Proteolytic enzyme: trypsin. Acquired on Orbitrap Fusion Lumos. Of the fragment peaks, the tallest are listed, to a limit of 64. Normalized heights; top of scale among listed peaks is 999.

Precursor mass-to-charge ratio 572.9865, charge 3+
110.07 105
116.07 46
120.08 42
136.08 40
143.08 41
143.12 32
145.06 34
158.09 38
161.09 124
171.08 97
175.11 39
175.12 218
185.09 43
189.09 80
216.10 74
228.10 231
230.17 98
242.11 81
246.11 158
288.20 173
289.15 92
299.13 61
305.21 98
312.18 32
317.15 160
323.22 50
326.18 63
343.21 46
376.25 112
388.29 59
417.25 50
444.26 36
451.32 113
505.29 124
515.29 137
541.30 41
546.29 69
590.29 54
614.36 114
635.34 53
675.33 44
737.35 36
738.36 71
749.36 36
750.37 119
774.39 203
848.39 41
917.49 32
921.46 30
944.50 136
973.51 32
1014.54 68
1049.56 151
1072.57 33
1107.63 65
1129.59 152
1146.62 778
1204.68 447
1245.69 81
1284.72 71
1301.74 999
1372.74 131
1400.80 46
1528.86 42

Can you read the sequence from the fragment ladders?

The precursor has m/z 572.9865 and charge 3+, which gives a neutral mass of 1715.938 Da.

y ladder, starting at 19.018 for water plus a proton, read from the C-terminus:
y1 175.12: +156.10 = R
y2 288.20: +113.08 = L/I
y3 417.25: +129.05 = E
y4 546.29: +129.04 = E
y5 675.33: +129.04 = E
y6 1107.63: +432.30 = K(+304.21)
y7 1204.68: +97.05 = P
y8 1301.74: +97.06 = P
y9 1400.80: +99.06 = V
y? 1528.86: +128.06 = tentatively Q, or A + G, order unknown
Intact peptide (MH+) less the final y ion: 188.08 = tentatively S + T, order unknown

b ions, from the N-terminus, starting at a proton (1.007):
b2 189.09: +188.08 = tentatively S + T, order unknown
b3 246.11: +57.02 = G
b4 317.15: +71.04 = A

Result: [188.08 Da]GAVPPK[+304.2071]EEELR, incomplete where a mass is shown. Mass does not tell L from I, so L stands for either.

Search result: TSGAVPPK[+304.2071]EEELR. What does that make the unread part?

TS weighs 188.080, for the gap of 188.08.
Calculated mass 1715.938 Da; observed 1715.938 Da.

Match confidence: firm
Labelled peaks:
ion	m/z
SG internal	145.06
y1-NH3	158.09
a2	161.09
b2-H2O	171.08
y1	175.12
b2	189.09
SGA internal	216.10
b3-H2O	228.10
b3	246.11
y2	288.20
a4	289.15
b4-H2O	299.13
whole tag	305.21
b4	317.15
y3	417.25
y4	546.29
y5	675.33
PK[+304.2071]EEE internal	917.49
PPK[+304.2071]EEE internal	1014.54
y6	1107.63
y7	1204.68
y8-NH3	1284.72
y8	1301.74
y9	1400.80
y11	1528.86